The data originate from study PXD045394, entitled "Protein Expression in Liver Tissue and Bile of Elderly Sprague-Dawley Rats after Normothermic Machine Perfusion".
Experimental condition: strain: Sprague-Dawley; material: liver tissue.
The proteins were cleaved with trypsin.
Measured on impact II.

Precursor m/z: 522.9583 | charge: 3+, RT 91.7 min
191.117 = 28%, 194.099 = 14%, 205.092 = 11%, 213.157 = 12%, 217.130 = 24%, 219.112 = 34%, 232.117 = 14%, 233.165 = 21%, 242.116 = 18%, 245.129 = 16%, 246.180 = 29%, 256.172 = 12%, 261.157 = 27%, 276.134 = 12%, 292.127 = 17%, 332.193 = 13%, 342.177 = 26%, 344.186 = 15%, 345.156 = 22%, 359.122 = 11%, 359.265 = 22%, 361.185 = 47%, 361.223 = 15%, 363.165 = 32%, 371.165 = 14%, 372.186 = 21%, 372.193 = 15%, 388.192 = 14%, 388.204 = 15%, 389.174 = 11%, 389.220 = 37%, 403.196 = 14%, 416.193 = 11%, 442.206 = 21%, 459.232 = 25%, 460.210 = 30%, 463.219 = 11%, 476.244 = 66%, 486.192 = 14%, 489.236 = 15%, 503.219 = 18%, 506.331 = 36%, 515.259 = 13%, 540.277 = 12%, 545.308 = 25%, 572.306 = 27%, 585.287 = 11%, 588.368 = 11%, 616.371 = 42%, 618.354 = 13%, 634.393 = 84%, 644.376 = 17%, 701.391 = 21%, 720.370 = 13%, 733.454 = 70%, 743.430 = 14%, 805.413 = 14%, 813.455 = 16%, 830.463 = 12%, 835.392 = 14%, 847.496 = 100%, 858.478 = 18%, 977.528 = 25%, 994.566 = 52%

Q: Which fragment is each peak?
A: y2 (246.18); y3 (359.27); y4 (506.33); y5 (634.39); y6 (733.45); y7 (847.50); y8 (994.57); y11++ (618.35); b2 (219.11); b3 (332.19); b5 (476.24); b7 (720.37); y7-NH3 (830.46); y8-NH3 (977.53); y13-H2O++ (701.39); a2 (191.12); int. LV (213.16); int. FL-CO (233.17); int. PF (245.13); int. FL (261.16); int. QF (276.13); int. NVQ (342.18); int. FNV (361.19); int. GPFN (416.19)

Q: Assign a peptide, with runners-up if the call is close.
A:
#1 FAISGPFNVQFLVK (secure)

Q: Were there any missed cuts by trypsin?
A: No site was missed.